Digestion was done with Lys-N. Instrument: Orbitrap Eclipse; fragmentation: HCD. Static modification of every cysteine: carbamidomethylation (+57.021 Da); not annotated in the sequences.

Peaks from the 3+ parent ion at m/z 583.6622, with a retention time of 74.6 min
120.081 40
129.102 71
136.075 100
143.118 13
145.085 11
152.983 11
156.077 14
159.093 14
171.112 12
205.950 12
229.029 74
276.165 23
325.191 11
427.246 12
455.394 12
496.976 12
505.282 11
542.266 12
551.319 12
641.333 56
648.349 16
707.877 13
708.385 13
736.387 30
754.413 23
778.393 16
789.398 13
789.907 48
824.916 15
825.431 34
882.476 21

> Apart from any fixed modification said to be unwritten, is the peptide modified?
Negative.

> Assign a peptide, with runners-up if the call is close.
KLDPPPFSLIVETRH (confidence 0.99)

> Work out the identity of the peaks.
ion	m/z
y1	156.077
y4	542.266
y5	641.333
y6	754.413
y11++	648.349
b5	551.319
b5++	276.165
b8	882.476
Imm-F	120.081

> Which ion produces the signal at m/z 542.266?
The signal at m/z 542.266 corresponds to y4, namely the last 4 residues (ETRH), charge 1+.